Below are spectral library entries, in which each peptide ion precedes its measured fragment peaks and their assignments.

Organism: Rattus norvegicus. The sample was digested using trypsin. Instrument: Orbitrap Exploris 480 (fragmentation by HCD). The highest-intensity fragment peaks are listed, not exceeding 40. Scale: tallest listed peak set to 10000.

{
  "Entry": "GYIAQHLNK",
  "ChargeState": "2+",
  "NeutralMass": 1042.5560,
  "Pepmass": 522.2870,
  "peak_list": {"110.071": [2209, "immonium H"],"129.102": [2612, "y1-H2O"],"130.087": [1057, "y1-NH3"],"136.076": [2955, "immonium Y"],"147.113": [2151, "y1"],"175.119": 1463,"185.129": [597, "IA internal"],"193.097": [10000, "a2"],"221.092": [4134, "b2"],"229.130": 634,"249.161": 599,"251.149": [770, "HL internal"],"261.155": [1646, "y2"],"334.176": [1783, "b3"],"337.163": [1334, "AQH internal"],"355.702": [791, "y6^2+"],"371.188": 801,"371.691": 1733,"372.191": 1764,"374.241": [671, "y3"],"379.212": [668, "QHL internal"],"405.217": [585, "b4"],"412.244": [2548, "y7^2+"],"450.243": [1800, "IAQH internal"],"494.275": [657, "y4-NH3"],"505.275": 918,"511.297": [2273, "y4"],"513.782": 560,"563.331": 1022,"564.298": 595,"621.352": 626,"622.334": [1214, "y5-NH3"],"639.356": [1818, "y5"],"693.369": [933, "y6-NH3"],"710.394": [8978, "y6"],"742.383": 793,"743.374": 897,"783.420": [535, "b7"],"823.478": [4673, "y7"],"898.462": 675}
}
Reliability: very strong